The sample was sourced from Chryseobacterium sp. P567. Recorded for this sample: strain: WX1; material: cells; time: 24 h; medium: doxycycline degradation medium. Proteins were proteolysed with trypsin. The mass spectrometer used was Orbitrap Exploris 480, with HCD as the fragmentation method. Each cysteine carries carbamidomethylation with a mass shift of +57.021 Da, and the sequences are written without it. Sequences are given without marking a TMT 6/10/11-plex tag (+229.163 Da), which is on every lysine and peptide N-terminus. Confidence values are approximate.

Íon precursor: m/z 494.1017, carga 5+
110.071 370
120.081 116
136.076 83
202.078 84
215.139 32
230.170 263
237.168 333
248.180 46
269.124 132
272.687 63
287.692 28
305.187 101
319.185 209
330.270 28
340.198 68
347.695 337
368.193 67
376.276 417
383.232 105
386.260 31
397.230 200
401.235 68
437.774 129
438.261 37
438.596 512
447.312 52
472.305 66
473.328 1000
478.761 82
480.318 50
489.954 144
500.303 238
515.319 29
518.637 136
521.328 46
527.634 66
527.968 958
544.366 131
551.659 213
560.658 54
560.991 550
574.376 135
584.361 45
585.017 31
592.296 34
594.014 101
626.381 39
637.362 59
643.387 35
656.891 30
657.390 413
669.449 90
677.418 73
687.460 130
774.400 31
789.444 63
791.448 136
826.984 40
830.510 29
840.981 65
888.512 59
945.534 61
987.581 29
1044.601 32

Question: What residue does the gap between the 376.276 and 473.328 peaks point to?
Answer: The observed gap, 97.052, agrees with the residue mass of proline (P), 97.053.

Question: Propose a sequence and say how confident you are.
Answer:
1) GNVHGVYKPGNVVLTPK | near certain, 99%

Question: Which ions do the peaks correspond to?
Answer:
376.276: y1 +K
473.328: y2 +P
237.168: y2++
574.376: y3 +T
287.692: y3++
687.460: y4 +L
401.235: b2 +GN
500.303: b3 +V
637.362: b4 +H
319.185: b4++
347.695: b5++ +G
397.230: b6++ +V
478.761: b7++ +Y
657.390: b8++ +K
438.596: b8+++
489.954: b10+++ +PG
791.448: b11++ +N
527.968: b11+++
840.981: b12++ +V
560.991: b12+++
594.014: b13+++ +V
669.449: y4-H2O
472.305: a3
215.139: int. LT
269.124: int. PGN
368.193: int. PGNV
521.328: int. YK
626.381: int. KPGN
677.418: int. GVYK
110.071: immonium H
136.076: immonium Y
230.170: cleaved tag

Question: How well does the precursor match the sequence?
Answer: Error in ppm: -0.2 (calculated m/z 494.1018).

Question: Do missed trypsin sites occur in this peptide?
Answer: None were missed.

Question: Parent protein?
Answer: Fructose-bisphosphate aldolase (EG352_15235, A0AAD1DWB6, Chryseobacterium indologenes), residues 220 to 236; number of other genes with the same peptide: 4.